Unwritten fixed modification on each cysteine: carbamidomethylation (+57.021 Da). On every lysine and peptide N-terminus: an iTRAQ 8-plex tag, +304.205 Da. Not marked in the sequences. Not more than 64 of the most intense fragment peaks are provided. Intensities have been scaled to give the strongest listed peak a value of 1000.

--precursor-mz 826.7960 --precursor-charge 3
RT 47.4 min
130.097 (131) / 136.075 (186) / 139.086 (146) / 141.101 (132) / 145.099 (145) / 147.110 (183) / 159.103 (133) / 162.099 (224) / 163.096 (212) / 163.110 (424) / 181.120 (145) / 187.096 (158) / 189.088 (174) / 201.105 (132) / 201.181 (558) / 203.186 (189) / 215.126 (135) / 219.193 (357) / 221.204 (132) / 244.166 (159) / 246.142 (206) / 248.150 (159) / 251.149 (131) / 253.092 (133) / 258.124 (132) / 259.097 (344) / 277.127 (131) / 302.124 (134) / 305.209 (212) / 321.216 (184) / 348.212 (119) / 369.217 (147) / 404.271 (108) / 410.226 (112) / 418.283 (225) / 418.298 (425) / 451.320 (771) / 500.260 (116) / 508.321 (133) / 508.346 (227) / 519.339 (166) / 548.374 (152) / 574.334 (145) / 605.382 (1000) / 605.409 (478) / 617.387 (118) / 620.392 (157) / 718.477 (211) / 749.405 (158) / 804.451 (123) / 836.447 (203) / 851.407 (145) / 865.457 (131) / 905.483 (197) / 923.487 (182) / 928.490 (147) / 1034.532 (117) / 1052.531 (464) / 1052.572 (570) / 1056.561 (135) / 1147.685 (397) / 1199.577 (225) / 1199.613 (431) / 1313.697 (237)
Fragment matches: 451.320 y1 +K, 508.346 y2 +G, 605.382 y3 +P, 718.477 y4 +I, 865.457 y13++, 418.298 b1 +L, 519.339 b2 +T, 620.392 b3 +T, 923.487 b6 +ESS, 1052.531 b7 +E, 1199.613 b8 +F, 905.483 b6-H2O, 1034.532 b7-H2O
Putative peptide: LTTESSEFLFSDVIPGK
Confidence: confident
Could also be: none in contention
Modified residues: only the fixed ones | Molecular formula: C99[13C]14H180N24[15N]2O35 | Monoisotopic mass: 2477.3515 Da | Mass error: +5.9 ppm | Share of listed intensity explained: 31% | Order taken from the database: L9-V13

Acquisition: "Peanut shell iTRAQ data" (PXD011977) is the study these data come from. The sample was sourced from Arachis hypogaea. Recorded for this sample: run type: fraction series; material: shell; extract: high-pH reversed-phase peptide fraction; itraq channels: mixed treatment conditions. Protein digestion was performed with trypsin. The instrument used was TripleTOF 5600.